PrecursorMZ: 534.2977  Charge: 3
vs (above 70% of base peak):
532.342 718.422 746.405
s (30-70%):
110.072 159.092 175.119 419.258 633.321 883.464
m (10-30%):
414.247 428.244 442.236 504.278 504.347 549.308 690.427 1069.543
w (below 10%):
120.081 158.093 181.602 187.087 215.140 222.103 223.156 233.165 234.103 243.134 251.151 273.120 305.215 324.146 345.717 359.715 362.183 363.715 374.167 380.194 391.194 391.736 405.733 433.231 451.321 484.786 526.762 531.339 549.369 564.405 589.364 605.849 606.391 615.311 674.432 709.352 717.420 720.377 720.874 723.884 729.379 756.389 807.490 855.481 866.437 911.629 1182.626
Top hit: (tmtpro)-NLWHLEITDR
Chance of being right: 99%
Mods: a TMTpro tag on the N-terminus; Calculated monoisotopic mass: 1599.8694 Da; Error: +1.2 ppm; Matched intensity: 87%; Cleavages seen: 8 of 9; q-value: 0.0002; Peptide ends: one end was not made by the enzyme
Ions assigned:
  175.119 y1
  391.194 y3
  504.278 y4
  633.321 y5
  746.405 y6
  883.464 y7
  442.236 y7^2
  1069.543 y8
  1182.626 y9
  419.258 b1
  532.342 b2
  718.422 b3
  855.481 b4
  428.244 b4^2
  484.786 b5^2
  549.308 b6^2
  605.849 b7^2
  158.093 y1-NH3
  273.120 y2-NH3
  374.167 y3-NH3
  615.311 y5-H2O
  729.379 y6-NH3
  866.437 y7-NH3
  433.231 y7-H2O^2
  526.762 y8-NH3^2
  504.347 a2
  690.427 a3
  215.140 int IT
  223.156 int HL-CO
  243.134 int LE
  251.151 int HL
  324.146 int WH
  362.183 int HLE-H2O
  380.194 int HLE
  110.072 H immonium
  159.092 W immonium
  305.215 intact tag

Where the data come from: The biological source of the sample is Mus musculus. Sample conditions: multiplex: pooled TMTpro-16plex channels of mixed experimental conditions. Digestion of the proteins employed trypsin. Instrument: Orbitrap Eclipse; fragmentation: HCD.